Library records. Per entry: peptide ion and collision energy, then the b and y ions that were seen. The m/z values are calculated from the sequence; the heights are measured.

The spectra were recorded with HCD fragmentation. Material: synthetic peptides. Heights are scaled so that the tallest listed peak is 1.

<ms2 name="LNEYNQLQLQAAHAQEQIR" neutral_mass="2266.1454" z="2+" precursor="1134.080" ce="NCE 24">
<mass_to_charge>175.119 288.203 357.177 416.262 545.304 634.283 673.363 744.400 762.342 874.464 875.426 881.459 952.496 955.995 1003.484 1020.516 1023.533 1077.538 1116.568 1151.592 1244.627 1264.676 1315.664 1386.701 1392.734 1505.818 1523.760 1594.797 1633.877 1722.856</mass_to_charge>
<y>0.534 0.107 0.172 0.255 0.315 0.112 0.589 0.936 0.314 0.395 0.334 0.973 0.821 0.402 0.164 0.194 1.000 0.220 0.536 0.894 0.134 0.875 0.185 0.146 0.696 0.457 0.303 0.133 0.153 0.107</y>
<assignment>"y(1)" "y(2)" "b(3)" "y(3)" "y(4)" "b(5)" "y(5)" "y(6)" "b(6)" "y(15)^2+" "b(7)" "y(7)" "y(8)" "y(16)^2+" "b(8)" "y(17)^2+" "y(9)" "y(18)^2+" "b(9)" "y(10)" "b(10)" "y(11)" "b(11)" "b(12)" "y(12)" "y(13)" "b(13)" "b(14)" "y(14)" "b(15)"</assignment>
</ms2>

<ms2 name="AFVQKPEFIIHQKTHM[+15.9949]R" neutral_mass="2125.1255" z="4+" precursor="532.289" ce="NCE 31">
<mass_to_charge>175.119 219.113 318.181 318.496 356.191 408.711 446.240 459.213 477.240 480.266 518.273 533.782 560.261 560.972 590.324 603.658 636.681 663.859 685.703 688.356 728.380 776.906 800.430 816.414 840.954 904.983 947.499 953.473 1066.557</mass_to_charge>
<y>0.112 0.345 0.034 0.020 0.016 0.028 0.018 0.032 0.188 0.036 0.122 0.098 0.085 0.241 0.083 0.059 0.403 0.122 0.163 0.118 0.086 1.000 0.047 0.068 0.278 0.024 0.020 0.102 0.034</y>
<assignment>"y(1)" "b(2)" "b(3)" "y(7)^3+" "y(8)^3+" "y(6)^2+" "b(4)" "y(3)" "y(7)^2+" "b(12)^3+" "y(12)^3+" "y(8)^2+" "y(4)" "y(13)^3+" "y(9)^2+" "y(14)^3+" "y(15)^3+" "y(10)^2+" "y(16)^3+" "y(5)" "y(11)^2+" "y(12)^2+" "b(7)" "y(6)" "y(13)^2+" "y(14)^2+" "b(8)" "y(7)" "y(8)"</assignment>
</ms2>

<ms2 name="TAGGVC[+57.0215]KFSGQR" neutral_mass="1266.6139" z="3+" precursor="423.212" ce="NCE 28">
<mass_to_charge>173.092 175.119 224.119 230.114 287.135 297.653 303.178 360.199 361.701 386.203 441.716 447.231 491.250 519.761 548.272 583.790 594.299 722.394 882.425</mass_to_charge>
<y>0.171 0.038 0.004 0.010 0.006 0.003 0.007 0.041 0.016 0.006 0.176 0.144 0.046 0.095 1.000 0.318 0.230 0.108 0.095</y>
<assignment>"b(2)" "y(1)" "y(4)^2+" "b(3)" "b(4)" "y(5)^2+" "y(2)" "y(3)" "y(6)^2+" "b(5)" "y(7)^2+" "y(4)" "y(8)^2+" "y(9)^2+" "y(10)^2+" "y(11)^2+" "y(5)" "y(6)" "y(7)"</assignment>
</ms2>

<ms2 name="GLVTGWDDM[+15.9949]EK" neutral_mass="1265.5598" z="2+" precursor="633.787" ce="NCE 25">
<mass_to_charge>147.113 171.113 270.181 276.155 371.229 420.166 423.191 428.250 448.676 499.200 538.218 548.734 605.276 614.330 653.245 839.324 896.345 997.393 1096.462 1120.462</mass_to_charge>
<y>0.028 0.311 0.322 0.011 0.222 0.022 0.033 0.048 0.016 0.201 0.064 0.230 0.007 0.024 0.196 0.245 0.730 1.000 0.166 0.006</y>
<assignment>"y(1)" "b(2)" "b(3)" "y(2)" "b(4)" "y(6)^2+" "y(3)" "b(5)" "y(7)^2+" "y(8)^2+" "y(4)" "y(9)^2+" "y(10)^2+" "b(6)" "y(5)" "y(6)" "y(7)" "y(8)" "y(9)" "b(10)"</assignment>
</ms2>

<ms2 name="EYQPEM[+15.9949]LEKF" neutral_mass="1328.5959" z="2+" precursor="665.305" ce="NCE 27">
<mass_to_charge>166.086 293.113 294.181 342.175 406.697 421.172 423.224 455.223 519.252 536.308 582.766 600.784 683.343 812.386 907.387 909.439 1036.429 1037.497 1200.561</mass_to_charge>
<y>0.063 0.091 0.179 0.002 0.003 0.103 0.085 0.245 0.014 0.057 0.010 0.007 0.068 0.039 0.006 1.000 0.012 0.048 0.003</y>
<assignment>"y(1)" "b(2)" "y(2)" "y(5)^2+" "y(6)^2+" "b(3)" "y(3)" "y(7)^2+" "y(8)^2+" "y(4)" "b(9)^2+" "y(9)^2+" "y(5)" "y(6)" "b(7)" "y(7)" "b(8)" "y(8)" "y(9)"</assignment>
</ms2>

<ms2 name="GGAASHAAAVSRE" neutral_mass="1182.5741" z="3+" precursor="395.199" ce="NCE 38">
<mass_to_charge>115.050 148.060 186.087 245.635 257.124 304.162 344.156 391.194 420.720 440.717 464.236 490.262 499.754 535.273 552.253 561.299 623.290 632.336 694.327 703.373 840.432 927.464</mass_to_charge>
<y>0.259 0.020 0.110 0.007 0.006 0.040 0.008 0.321 0.308 0.005 0.079 0.236 0.068 0.012 0.018 0.372 0.018 0.757 0.006 1.000 0.055 0.025</y>
<assignment>"b(2)" "y(1)" "b(3)" "y(4)^2+" "b(4)" "y(2)" "b(5)" "y(3)" "y(8)^2+" "b(11)^2+" "y(9)^2+" "y(4)" "y(10)^2+" "y(11)^2+" "b(7)" "y(5)" "b(8)" "y(6)" "b(9)" "y(7)" "y(8)" "y(9)"</assignment>
</ms2>

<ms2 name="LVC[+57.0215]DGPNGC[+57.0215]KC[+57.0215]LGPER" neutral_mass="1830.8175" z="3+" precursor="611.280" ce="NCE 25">
<mass_to_charge>175.119 213.160 373.190 458.236 538.752 644.300 672.811 730.324 810.340 859.874</mass_to_charge>
<y>0.009 0.150 0.031 0.027 0.011 0.030 0.126 0.184 1.000 0.075</y>
<assignment>"y(1)" "b(2)" "b(3)" "y(4)" "y(9)^2+" "y(11)^2+" "y(12)^2+" "y(13)^2+" "y(14)^2+" "y(15)^2+"</assignment>
</ms2>

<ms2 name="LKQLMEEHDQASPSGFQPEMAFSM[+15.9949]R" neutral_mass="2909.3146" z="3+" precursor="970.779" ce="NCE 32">
<mass_to_charge>175.119 242.186 370.245 409.186 492.717 556.255 626.803 627.292 705.838 750.834 754.364 758.332 826.391 887.375 899.925 963.954 984.428 1009.514 1112.486 1124.541 1252.599 1323.636 1403.608 1410.668 1500.661</mass_to_charge>
<y>0.158 0.138 0.167 0.070 0.142 0.126 0.076 0.201 0.074 0.078 0.076 0.152 0.086 0.115 0.151 0.142 1.000 0.088 0.085 0.106 0.164 0.120 0.077 0.212 0.129</y>
<assignment>"y(1)" "b(2)" "b(3)" "y(3)" "y(8)^2+" "y(4)" "b(10)^2+" "y(5)" "b(12)^2+" "y(13)^2+" "b(13)^2+" "y(6)" "b(15)^2+" "y(7)" "b(16)^2+" "b(17)^2+" "y(8)" "b(8)" "y(9)" "b(9)" "b(10)" "b(11)" "y(12)" "b(12)" "y(13)"</assignment>
</ms2>

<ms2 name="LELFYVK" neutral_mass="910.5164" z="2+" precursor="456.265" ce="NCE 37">
<mass_to_charge>147.113 243.134 246.181 356.218 409.245 556.313 669.397 798.440</mass_to_charge>
<y>0.695 1.000 0.764 0.101 0.621 0.423 0.349 0.273</y>
<assignment>"y(1)" "b(2)" "y(2)" "b(3)" "y(3)" "y(4)" "y(5)" "y(6)"</assignment>
</ms2>

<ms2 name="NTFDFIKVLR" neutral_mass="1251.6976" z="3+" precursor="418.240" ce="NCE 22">
<mass_to_charge>175.119 194.139 216.098 258.187 288.203 314.729 363.166 387.271 388.263 445.777 478.193 515.366 519.311 569.835 625.262 628.450 775.519 890.546</mass_to_charge>
<y>0.018 0.005 0.110 0.059 0.034 0.025 0.003 0.109 0.177 0.529 0.002 0.086 1.000 0.346 0.002 0.025 0.016 0.014</y>
<assignment>"y(1)" "y(3)^2+" "b(2)" "y(4)^2+" "y(2)" "y(5)^2+" "b(3)" "y(3)" "y(6)^2+" "y(7)^2+" "b(4)" "y(4)" "y(8)^2+" "y(9)^2+" "b(5)" "y(5)" "y(6)" "y(7)"</assignment>
</ms2>

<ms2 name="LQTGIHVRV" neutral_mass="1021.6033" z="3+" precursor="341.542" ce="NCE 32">
<mass_to_charge>118.086 242.150 255.661 274.187 312.203 340.714 373.256 391.238 510.315 623.399 680.420 781.468</mass_to_charge>
<y>0.015 0.042 0.690 0.415 0.075 0.122 0.559 0.129 1.000 0.114 0.379 0.106</y>
<assignment>"y(1)" "b(2)" "y(4)^2+" "y(2)" "y(5)^2+" "y(6)^2+" "y(3)" "y(7)^2+" "y(4)" "y(5)" "y(6)" "y(7)"</assignment>
</ms2>

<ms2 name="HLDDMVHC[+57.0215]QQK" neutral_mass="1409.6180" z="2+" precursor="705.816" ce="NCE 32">
<mass_to_charge>251.150 366.177 481.204 523.231 563.261 568.734 612.245 632.763 637.287 700.320 711.313 799.388 848.372 930.428 1045.455 1160.482 1264.520 1273.566</mass_to_charge>
<y>1.000 0.169 0.218 0.166 0.331 0.114 0.229 0.300 0.182 0.495 0.415 0.162 0.123 0.181 0.139 0.812 0.104 0.355</y>
<assignment>"b(2)" "b(3)" "b(4)" "y(8)^2+" "y(4)" "b(9)^2+" "b(5)" "b(10)^2+" "y(10)^2+" "y(5)" "b(6)" "y(6)" "b(7)" "y(7)" "y(8)" "y(9)" "b(10)" "y(10)"</assignment>
</ms2>

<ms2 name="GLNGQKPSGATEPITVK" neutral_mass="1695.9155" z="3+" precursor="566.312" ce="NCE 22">
<mass_to_charge>147.113 171.113 246.181 279.186 285.156 299.669 342.177 343.708 347.229 348.195 391.711 394.232 420.222 429.750 455.741 458.261 460.313 470.236 501.777 506.265 550.303 557.366 570.786 598.331 614.351 619.312 675.854 678.380 686.408 706.891 726.378 763.912 775.912 782.416 787.456 839.437 858.493 910.474 915.515 1002.547 1011.522 1099.599 1140.564</mass_to_charge>
<y>0.018 0.295 0.010 0.054 0.071 0.001 0.021 0.008 0.023 0.003 0.005 0.091 0.006 0.012 0.033 0.005 0.005 0.019 0.002 0.038 0.053 0.310 0.048 0.013 0.068 0.003 0.002 0.048 0.079 0.359 0.003 1.000 0.001 0.015 0.100 0.014 0.009 0.036 0.011 0.008 0.007 0.027 0.007</y>
<assignment>"y(1)" "b(2)" "y(2)" "y(5)^2+" "b(3)" "b(6)^2+" "b(4)" "y(6)^2+" "y(3)" "b(7)^2+" "b(8)^2+" "y(7)^2+" "b(9)^2+" "y(8)^2+" "b(10)^2+" "y(9)^2+" "y(4)" "b(5)" "y(10)^2+" "b(11)^2+" "y(11)^2+" "y(5)" "b(12)^2+" "b(6)" "y(12)^2+" "b(13)^2+" "b(14)^2+" "y(13)^2+" "y(6)" "y(14)^2+" "b(15)^2+" "y(15)^2+" "b(16)^2+" "b(8)" "y(7)" "b(9)" "y(8)" "b(10)" "y(9)" "y(10)" "b(11)" "y(11)" "b(12)"</assignment>
</ms2>

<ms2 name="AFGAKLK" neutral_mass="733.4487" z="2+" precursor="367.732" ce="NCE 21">
<mass_to_charge>147.113 219.113 258.679 260.197 276.134 332.213 347.171 388.292 459.329 516.350 588.350 663.419</mass_to_charge>
<y>0.031 0.165 0.026 0.025 0.025 0.309 0.005 0.017 0.033 1.000 0.031 0.101</y>
<assignment>"y(1)" "b(2)" "y(5)^2+" "y(2)" "b(3)" "y(6)^2+" "b(4)" "y(3)" "y(4)" "y(5)" "b(6)" "y(6)"</assignment>
</ms2>